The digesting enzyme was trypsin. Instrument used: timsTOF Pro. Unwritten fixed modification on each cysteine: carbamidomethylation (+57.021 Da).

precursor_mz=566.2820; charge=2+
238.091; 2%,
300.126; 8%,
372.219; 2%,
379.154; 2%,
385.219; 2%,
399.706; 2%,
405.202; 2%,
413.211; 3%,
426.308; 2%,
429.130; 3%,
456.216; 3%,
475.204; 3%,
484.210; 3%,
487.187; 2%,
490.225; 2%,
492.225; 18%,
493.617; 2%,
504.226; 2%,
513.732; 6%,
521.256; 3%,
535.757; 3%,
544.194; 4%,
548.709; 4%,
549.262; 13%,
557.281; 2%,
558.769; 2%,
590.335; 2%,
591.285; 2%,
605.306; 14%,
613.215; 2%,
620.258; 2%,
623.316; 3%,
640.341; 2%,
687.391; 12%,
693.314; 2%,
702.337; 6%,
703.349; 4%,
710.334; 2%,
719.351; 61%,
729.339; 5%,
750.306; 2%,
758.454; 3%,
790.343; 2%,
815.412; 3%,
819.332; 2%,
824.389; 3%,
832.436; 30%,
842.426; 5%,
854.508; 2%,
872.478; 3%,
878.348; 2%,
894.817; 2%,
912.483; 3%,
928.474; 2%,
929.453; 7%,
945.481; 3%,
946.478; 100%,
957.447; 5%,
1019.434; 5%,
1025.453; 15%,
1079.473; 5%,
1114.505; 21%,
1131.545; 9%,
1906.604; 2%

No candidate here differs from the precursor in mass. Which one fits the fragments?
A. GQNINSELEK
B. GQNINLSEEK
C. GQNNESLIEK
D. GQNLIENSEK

B. How many b and y ions does each candidate match? 6 for A, 8 for B, 3 for C and 5 for D.

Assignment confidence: confident, 99%
Marked peaks:
946.48 → y8
719.35 → y6
832.44 → y7
492.23 → y4
605.31 → y5
300.13 → b3
929.45 → y8-NH3
815.41 → y7-NH3
475.20 → y4-NH3
413.21 → b4
623.32 → b6-NH3
557.28 → p-H2O²⁺
640.34 → b6
385.22 → a4
928.47 → y8-H2O
710.33 → b7-NH3